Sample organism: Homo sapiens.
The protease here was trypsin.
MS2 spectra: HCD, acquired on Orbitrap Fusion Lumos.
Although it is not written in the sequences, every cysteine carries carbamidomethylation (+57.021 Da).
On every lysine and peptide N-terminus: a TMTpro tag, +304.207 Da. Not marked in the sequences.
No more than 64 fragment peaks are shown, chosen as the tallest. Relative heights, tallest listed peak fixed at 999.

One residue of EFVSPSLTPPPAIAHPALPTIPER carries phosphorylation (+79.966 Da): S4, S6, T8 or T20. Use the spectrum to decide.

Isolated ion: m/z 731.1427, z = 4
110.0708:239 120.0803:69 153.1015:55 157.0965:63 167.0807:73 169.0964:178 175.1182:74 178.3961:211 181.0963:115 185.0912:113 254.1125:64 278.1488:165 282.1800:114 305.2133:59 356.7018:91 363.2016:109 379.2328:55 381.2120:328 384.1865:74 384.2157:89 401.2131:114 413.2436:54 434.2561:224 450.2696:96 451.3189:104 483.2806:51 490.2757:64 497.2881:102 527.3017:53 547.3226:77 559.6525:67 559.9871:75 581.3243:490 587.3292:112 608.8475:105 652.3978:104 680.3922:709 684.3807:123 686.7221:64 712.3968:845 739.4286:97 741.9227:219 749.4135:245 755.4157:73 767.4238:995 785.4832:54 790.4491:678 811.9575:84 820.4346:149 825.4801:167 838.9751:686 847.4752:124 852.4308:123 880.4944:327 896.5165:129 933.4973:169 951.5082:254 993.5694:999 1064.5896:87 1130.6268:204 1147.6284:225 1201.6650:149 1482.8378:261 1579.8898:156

The site that agrees with b6 at 951.5082 and b7 at 1064.5896 is T8 and not S6. Supporting ion data: b4 at 767.4238, b6 at 951.5082 and b7 at 1064.5896. Fit: T8, not S4. Localization to T8 is in line with y6 at 712.3968, y16^2+ at 838.9751 and y9 at 993.5694; localization to T20 is not. Site: T8. Peptide: EFVSPSLT(ph)PPPAIAHPALPTIPER.

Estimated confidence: almost certain, 99%
Fragment annotation:
993.5694,y9
767.4238,b4
712.3968,y6
680.3922,b3
838.9751,y16^2+
790.4491,y15^2+
581.3243,b2
880.4944,y17-H3PO4^2+
1482.8378,y14
951.5082,b6
749.4135,b4-H2O
110.0708,imm(H)
1147.6284,b8-H3PO4
434.2561,b1
741.9227,y14^2+
1130.6268,y10
169.0964,PA internal
933.4973,b6-H2O
825.4801,y7
1579.8898,y15
1201.6650,y11
896.5165,y8
401.2131,y3
282.1800,PAI internal
185.0912,SP internal
587.3292,PPAIAH internal
363.2016,PPPA internal
652.3978,a3
497.2881,y9^2+
739.4286,a4
450.2696,PPAIA internal
356.7018,y6^2+
1064.5896,b7
547.3226,PPPAIA internal
559.9871,y16^3+ 13C
175.1182,y1
384.1865,y3-NH3
167.0807,SP-H2O internal
120.0803,imm(F)
559.6525,y16^3+
490.2757,PAIAH internal
157.0965,SP-CO internal
305.2133,whole tag
379.2328,PPAI internal
413.2436,y7^2+
527.3017,y15^3+